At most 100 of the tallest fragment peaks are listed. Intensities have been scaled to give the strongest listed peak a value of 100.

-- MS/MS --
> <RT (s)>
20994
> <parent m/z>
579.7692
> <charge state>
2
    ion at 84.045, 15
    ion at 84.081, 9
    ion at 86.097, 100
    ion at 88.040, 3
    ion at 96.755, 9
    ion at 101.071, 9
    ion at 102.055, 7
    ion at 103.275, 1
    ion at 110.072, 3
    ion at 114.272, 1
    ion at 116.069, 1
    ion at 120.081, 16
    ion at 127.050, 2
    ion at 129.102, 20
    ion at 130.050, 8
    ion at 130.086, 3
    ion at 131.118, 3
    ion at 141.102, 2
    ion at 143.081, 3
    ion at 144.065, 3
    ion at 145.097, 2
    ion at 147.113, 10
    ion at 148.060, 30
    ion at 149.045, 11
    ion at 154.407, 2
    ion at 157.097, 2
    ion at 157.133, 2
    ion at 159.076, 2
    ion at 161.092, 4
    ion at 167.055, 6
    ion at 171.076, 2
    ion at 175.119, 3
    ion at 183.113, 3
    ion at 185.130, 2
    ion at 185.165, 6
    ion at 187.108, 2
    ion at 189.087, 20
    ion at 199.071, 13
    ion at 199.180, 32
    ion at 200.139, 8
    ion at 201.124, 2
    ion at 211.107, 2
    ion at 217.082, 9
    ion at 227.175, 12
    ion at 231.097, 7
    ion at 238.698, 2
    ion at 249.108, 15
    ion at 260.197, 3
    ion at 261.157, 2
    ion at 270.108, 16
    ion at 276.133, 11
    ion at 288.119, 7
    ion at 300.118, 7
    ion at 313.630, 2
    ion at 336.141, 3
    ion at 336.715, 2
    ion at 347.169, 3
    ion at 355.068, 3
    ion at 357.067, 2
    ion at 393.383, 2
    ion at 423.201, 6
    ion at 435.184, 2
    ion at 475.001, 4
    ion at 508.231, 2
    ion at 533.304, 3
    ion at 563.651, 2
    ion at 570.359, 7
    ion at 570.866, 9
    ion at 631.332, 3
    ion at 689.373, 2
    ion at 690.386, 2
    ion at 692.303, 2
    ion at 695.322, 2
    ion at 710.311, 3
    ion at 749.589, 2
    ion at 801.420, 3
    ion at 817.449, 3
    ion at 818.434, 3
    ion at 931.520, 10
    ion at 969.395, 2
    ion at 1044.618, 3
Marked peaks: y1 +E (148.06), y2 +T (249.11), y3 +S (336.14), b2 +DT (217.08), b3 +A (288.12), b4 +F (435.18), b6 +QF (710.31), y1-H2O (130.05), y2-H2O (231.10), b2-H2O (199.07), b3-H2O (270.11), b6-H2O (692.30), a1 (88.04), a2 (189.09), int(LS-H2O) (183.11), int(LS) (201.12), int(FL) (261.16), int(FQ) (276.13), int(AFQ) (347.17), int(FQF) (423.20), Imm-E-H2O (84.05), Imm-L/I (86.10), Imm-Q (101.07), Imm-E (102.06), Imm-F (120.08)
Plausible peptides:
1) DTAFQFLSTE (firm, 99%)
Calculated monoisotopic mass: 1157.5241 Da
Precursor mass error: -0.2 ppm
Explained intensity: 56%
Cleavages seen: 7 of 9
Source protein: Malate dehydrogenase (TRIADDRAFT_63987, B3S0L5)
Residues: 376-385
Measured neutral mass: 1157.524 Da
Order not fixed by the main ion series: D1-T2, Q5-F6

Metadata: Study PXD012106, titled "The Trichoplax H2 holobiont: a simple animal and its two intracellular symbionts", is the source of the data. The specimen is from Trichoplax sp. H2. The sample: material: whole animals. Proteins were subjected to digestion with trypsin. Spectra were recorded on Q Exactive using HCD fragmentation.